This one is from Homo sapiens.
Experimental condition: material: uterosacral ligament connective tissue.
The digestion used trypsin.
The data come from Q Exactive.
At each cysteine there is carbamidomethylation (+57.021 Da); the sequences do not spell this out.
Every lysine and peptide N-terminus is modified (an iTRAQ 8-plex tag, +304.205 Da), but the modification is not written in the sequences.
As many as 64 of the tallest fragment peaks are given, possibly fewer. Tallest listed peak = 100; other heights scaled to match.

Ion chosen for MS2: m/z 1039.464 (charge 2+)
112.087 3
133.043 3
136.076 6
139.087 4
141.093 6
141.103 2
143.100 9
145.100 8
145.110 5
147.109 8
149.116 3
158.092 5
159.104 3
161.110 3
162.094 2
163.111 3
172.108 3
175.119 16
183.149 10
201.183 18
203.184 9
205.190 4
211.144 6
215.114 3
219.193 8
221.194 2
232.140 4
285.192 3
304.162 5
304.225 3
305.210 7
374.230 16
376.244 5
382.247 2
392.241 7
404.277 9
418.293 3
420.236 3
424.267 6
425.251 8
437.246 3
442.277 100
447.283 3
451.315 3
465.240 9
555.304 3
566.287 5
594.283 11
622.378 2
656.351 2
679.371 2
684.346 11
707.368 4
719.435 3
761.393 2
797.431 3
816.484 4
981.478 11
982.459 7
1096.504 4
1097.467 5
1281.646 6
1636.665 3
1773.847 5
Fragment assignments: 112.087 immonium R-17 | 133.043 immonium C(cam) | 136.076 immonium Y | 158.092 y1-17 | 175.119 y1 | 183.149 internal PL-28 | 211.144 internal PL | 215.114 y2-17 | 232.140 y2 | 424.267 y4-18 | 425.251 y4-17 | 437.246 a1 | 442.277 y4 | 465.240 b1 | 566.287 a2 | 594.283 b2 | 679.371 a3 | 707.368 b3 | 761.393 y7 | 981.478 y9 | 1096.504 y10 | 1636.665 b11
Top hit: CELCDDGYFGDPLGR [99%]
PTMs: only the fixed ones; Chemical formula: C81[13C]7H132N23[15N]O30S2; Theoretical neutral mass: 2076.9188 Da; Bond coverage: 9 of 14; Protein: Laminin subunit gamma-1 (LAMC1, P11047); Measured neutral mass: 2076.913 Da; Order taken from the database: C4-D5, G7-Y8, F9-D11, P12-L13